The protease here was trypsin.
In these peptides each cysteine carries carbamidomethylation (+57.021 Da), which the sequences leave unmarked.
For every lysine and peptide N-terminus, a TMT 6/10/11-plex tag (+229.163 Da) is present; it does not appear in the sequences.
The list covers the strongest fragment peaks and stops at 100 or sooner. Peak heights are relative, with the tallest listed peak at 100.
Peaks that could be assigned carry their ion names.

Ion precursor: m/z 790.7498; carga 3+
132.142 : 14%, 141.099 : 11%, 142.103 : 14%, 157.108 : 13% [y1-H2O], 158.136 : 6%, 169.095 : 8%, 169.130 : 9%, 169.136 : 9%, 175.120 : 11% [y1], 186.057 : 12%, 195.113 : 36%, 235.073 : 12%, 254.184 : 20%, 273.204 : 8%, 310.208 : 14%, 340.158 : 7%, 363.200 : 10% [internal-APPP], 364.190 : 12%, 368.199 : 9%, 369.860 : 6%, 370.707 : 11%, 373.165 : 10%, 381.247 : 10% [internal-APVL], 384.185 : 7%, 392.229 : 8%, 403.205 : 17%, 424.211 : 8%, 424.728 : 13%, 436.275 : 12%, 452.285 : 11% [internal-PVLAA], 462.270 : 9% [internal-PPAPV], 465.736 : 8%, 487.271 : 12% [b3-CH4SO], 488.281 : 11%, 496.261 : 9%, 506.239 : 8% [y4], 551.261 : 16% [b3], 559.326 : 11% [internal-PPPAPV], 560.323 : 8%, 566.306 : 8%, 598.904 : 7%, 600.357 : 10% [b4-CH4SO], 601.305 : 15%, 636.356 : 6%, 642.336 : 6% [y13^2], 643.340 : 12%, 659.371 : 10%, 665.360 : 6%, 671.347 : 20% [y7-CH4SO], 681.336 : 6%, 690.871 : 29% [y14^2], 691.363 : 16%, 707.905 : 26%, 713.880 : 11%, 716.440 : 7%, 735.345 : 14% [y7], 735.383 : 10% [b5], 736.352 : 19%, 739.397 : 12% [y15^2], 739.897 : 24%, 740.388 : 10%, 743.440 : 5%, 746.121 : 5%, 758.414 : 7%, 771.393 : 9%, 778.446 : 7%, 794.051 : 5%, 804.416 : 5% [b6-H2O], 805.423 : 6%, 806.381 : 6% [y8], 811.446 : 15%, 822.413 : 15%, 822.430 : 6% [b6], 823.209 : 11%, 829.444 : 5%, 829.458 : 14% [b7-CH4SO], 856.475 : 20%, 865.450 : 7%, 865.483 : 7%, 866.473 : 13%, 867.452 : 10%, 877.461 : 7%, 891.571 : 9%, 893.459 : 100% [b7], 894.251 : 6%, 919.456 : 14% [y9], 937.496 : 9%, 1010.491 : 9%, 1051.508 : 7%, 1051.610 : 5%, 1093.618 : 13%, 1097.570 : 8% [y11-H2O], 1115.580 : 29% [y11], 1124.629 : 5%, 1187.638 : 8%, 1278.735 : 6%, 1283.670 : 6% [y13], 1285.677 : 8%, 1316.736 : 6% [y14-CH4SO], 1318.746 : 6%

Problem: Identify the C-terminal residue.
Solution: Arginine, i.e. R.

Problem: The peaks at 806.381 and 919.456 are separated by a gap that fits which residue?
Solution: That is a gap of 113.075, so it matches leucine or isoleucine (L/I) (residue mass 113.084).

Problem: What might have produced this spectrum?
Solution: SSM[Oxidation]LASAPPPAPVLAASASM[Oxidation]PR (prob. 99%)

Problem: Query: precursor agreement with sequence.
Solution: m/z (calc) = 790.7501; error = -0.4 ppm.